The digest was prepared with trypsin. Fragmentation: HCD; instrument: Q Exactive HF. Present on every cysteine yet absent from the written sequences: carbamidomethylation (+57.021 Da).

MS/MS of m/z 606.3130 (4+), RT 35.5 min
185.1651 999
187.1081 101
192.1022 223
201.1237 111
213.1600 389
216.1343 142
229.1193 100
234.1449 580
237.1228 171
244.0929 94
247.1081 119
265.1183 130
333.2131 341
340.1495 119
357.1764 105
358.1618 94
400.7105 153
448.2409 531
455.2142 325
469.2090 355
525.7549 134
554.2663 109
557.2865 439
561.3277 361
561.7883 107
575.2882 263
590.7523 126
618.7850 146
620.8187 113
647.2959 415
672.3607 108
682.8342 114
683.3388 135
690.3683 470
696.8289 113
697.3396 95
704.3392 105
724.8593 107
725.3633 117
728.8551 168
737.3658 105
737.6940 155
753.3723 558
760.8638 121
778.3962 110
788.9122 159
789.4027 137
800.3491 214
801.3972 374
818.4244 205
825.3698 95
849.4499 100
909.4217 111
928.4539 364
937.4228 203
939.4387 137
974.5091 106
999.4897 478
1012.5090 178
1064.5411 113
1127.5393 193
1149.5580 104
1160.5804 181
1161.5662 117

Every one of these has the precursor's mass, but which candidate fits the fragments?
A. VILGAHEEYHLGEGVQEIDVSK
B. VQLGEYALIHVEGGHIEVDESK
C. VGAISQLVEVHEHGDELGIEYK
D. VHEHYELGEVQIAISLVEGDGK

VILGAHEEYHLGEGVQEIDVSK, listed as A.

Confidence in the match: high, 99%
Explained peaks: a2 = 185.1651, int. VS = 187.1081, int. ID-CO = 201.1237, b2 = 213.1600, y2-H2O = 216.1343, int. ID = 229.1193, y2 = 234.1449, int. GEG = 244.0929, y3 = 333.2131, int. EID-H2O = 340.1495, int. VQE = 357.1764, int. EID = 358.1618, y7-H2O++ = 400.7105, y4 = 448.2409, y5 = 561.3277, b10++ = 575.2882, y6-H2O = 672.3607, y6 = 690.3683, b19+++ = 697.3396, b13++ = 724.8593, b13++ isotope = 725.3633, y20+++ = 737.3658, y20+++ isotope = 737.6940, b14++ = 753.3723, y14-H2O++ = 778.3962, y7-NH3 = 801.3972, y7 = 818.4244, b8 = 849.4499, y9 = 974.5091, b9 = 1012.5090, b10 = 1149.5580, y11 = 1160.5804